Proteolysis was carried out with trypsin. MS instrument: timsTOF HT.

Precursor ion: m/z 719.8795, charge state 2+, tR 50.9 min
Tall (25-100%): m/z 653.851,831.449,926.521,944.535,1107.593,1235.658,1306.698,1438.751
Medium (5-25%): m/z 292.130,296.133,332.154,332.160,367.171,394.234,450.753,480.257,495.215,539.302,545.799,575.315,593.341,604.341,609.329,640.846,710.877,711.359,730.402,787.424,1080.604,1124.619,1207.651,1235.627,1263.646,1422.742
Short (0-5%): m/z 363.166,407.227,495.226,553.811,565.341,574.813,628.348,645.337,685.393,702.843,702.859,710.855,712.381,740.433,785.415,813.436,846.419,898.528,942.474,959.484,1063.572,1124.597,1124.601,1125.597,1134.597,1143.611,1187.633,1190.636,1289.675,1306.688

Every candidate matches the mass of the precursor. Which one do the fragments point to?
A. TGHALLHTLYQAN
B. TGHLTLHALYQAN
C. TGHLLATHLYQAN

Candidate A, TGHALLHTLYQAN. Matched b and y ions stand at 17 for A, 11 for B and 13 for C.

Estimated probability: 0.99
Fragment assignments: 292.130 (int YQ); 296.133 (b3); 332.154 (y3); 363.166 (int YQA); 367.171 (b4); 407.227 (b8-H2O²⁺); 480.257 (b5); 495.215 (y4); 593.341 (b6); 609.329 (b11-H2O²⁺); 640.846 (y11²⁺); 645.337 (b12-NH3²⁺); 653.851 (b12²⁺); 710.877 (precursor-H2O²⁺); 711.359 (precursor-NH3²⁺); 712.381 (b7-H2O); 730.402 (b7); 813.436 (b8-H2O); 831.449 (b8); 846.419 (y7); 926.521 (b9-H2O); 942.474 (y8-NH3); 944.535 (b9); 959.484 (y8); 1107.593 (b10); 1125.597 (y10-H2O); 1143.611 (y10); 1207.651 (a11); 1235.658 (b11); 1263.646 (y11-NH3); 1289.675 (b12-NH3); 1306.688 (b12); 1438.751 (precursor)